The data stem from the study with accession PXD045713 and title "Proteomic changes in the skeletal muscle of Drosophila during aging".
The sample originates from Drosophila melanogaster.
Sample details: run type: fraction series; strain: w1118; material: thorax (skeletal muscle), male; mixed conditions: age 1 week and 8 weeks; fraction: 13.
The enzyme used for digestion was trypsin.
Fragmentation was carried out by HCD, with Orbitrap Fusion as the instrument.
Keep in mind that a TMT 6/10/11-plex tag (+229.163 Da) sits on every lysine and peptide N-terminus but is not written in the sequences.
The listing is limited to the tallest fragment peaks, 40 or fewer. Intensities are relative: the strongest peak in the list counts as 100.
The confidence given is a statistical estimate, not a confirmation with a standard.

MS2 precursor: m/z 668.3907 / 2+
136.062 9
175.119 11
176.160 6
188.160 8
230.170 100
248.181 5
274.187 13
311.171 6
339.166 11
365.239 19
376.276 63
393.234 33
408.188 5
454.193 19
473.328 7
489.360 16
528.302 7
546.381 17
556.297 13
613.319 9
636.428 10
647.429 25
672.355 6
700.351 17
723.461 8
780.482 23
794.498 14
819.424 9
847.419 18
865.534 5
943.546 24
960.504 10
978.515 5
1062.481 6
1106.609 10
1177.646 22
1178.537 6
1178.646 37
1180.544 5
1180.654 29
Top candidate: YYGSFLK
Probability correct: 0.99
Formula: C60[13C]8H100N10[15N]2O15
Monoisotopic mass: 1334.7640 Da
Precursor error: +2.1 ppm
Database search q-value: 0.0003
Taxon: Drosophila melanogaster
Neutral mass: 1334.767 Da
Identified fragments: 230.170 is intact tag | 365.239 is a1+ | 376.276 is y1+ | 393.234 is b1+ | 489.360 is y2+ | 528.302 is a2+ | 556.297 is b2+ | 613.319 is b3+ | 636.428 is y3+ | 672.355 is a4+ | 700.351 is b4+ | 723.461 is y4+ | 780.482 is y5+ | 819.424 is a5+ | 847.419 is b5+ | 943.546 is y6+ | 960.504 is b6+